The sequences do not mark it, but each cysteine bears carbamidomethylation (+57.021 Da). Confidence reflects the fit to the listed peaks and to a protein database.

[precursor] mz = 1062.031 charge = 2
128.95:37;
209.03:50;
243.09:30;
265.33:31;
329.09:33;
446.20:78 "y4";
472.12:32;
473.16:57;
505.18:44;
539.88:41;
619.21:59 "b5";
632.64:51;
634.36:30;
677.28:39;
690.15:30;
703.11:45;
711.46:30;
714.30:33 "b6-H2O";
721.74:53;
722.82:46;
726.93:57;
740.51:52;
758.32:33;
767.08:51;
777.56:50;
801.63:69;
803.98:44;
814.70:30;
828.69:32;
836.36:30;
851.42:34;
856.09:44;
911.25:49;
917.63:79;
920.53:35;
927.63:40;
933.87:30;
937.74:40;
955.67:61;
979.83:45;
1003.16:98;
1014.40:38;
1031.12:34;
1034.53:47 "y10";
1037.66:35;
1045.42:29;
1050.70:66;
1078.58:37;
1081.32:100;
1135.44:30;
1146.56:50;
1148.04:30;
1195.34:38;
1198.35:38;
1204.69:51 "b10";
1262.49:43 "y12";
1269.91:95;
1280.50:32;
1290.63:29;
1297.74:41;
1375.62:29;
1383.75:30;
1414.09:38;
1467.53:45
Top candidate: KIFDDLEDIDTAATEGNKK
Posterior probability: 0.90
Elemental formula: C91H147N23O35 | Theoretical neutral mass: 2122.0430 Da | Cleavages seen: 5 of 18 | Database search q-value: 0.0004 | Protein's organism: Trichodesmium erythraeum | Order not shown by the fragments: K1-D5, L6-E7, D8-I9, T11-E15, G16-K19

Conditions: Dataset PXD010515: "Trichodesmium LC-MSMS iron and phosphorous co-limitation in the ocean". The analysed material came from Trichodesmium erythraeum IMS101. Experimental condition: strain: IMS101. Protease for the digest: trypsin. Instrument: Orbitrap Fusion. Fragment tolerance: 0.5 m/z.